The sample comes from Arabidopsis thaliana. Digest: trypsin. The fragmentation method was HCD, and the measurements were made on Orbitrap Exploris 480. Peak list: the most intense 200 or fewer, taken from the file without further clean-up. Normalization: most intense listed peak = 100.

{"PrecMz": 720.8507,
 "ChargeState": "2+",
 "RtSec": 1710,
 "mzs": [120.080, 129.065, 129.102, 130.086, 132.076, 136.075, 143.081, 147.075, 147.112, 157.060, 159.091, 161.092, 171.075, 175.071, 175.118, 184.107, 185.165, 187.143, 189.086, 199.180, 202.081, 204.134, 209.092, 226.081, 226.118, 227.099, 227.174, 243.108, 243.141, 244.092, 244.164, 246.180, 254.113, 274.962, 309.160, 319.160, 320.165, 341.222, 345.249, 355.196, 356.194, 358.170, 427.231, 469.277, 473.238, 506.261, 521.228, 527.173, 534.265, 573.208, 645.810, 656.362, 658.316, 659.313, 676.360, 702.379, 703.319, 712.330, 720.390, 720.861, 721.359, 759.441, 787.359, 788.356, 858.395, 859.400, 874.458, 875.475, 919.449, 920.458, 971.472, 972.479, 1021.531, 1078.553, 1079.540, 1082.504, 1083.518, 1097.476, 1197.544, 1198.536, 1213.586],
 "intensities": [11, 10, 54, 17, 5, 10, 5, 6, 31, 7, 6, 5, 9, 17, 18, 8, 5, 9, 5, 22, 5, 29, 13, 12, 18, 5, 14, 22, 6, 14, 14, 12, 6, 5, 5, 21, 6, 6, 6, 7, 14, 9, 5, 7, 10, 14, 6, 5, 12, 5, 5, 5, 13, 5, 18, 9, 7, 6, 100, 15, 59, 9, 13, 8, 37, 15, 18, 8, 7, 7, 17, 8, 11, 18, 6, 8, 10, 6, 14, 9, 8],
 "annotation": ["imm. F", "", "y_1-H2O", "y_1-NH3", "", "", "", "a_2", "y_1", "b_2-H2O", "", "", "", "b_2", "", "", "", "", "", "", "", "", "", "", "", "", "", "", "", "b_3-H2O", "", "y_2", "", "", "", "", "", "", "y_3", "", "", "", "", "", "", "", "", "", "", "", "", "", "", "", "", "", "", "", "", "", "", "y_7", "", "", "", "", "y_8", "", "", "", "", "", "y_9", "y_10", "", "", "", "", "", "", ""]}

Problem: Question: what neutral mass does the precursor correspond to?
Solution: 1439.687 Da, calculated as (m/z − 1.00728) × 2.

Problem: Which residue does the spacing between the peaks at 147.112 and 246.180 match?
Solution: Spacing 99.068 -> valine (V), residue mass 99.068.

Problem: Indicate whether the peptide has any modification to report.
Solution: Nope.

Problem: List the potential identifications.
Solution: SSSTGFDNSNVVVK (confidence 99%)

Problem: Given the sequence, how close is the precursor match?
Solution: The error is -1.7 ppm relative to the theoretical m/z of 720.8519.

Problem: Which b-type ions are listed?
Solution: b2.

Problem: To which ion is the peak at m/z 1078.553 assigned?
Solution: For m/z 1078.553, the assignment is y_10: the last 10 residues (GFDNSNVVVK), charge 1+.

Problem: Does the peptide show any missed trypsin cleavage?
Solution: Zero missed sites.